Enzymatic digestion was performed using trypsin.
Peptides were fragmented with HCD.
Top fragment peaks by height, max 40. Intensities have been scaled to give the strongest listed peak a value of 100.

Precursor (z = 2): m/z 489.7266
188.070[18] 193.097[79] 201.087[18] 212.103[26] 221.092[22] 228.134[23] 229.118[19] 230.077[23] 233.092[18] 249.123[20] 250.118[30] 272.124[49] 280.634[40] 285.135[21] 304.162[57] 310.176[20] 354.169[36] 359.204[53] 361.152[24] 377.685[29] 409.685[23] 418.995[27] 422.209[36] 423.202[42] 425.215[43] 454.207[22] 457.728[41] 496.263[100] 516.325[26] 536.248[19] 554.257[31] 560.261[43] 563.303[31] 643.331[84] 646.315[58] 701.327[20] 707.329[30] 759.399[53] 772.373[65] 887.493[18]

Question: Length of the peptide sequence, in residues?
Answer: Its length is 8 residues.

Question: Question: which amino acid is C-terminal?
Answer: Arginine [R].

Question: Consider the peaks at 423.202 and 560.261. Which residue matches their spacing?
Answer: Spacing 137.059 -> histidine (H), residue mass 137.059.

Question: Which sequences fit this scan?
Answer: {"AAEFHTM(+15.99)R": "secure"}

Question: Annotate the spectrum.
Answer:
272.124  b3
280.634  y4++
354.169  y5++
359.204  y3-CH4SO
409.685  y6-H2O++
422.209  y7-CH4SO++
423.202  y3
454.207  y7++
457.728  prec-CH4SO++
496.263  y4-CH4SO
560.261  y4
643.331  y5-CH4SO
707.329  y5
772.373  y6-CH4SO

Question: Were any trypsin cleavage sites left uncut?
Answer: It has none.

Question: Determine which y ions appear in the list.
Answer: y3, y4, y5 and y7.

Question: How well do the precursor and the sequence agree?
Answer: theoretical_mz=489.7267; error=-0.3 ppm.

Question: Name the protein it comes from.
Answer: Sulfite reductase, dissimilatory-type, alpha subunit (dsrA-1, Q8K5E9), residues 105 to 112.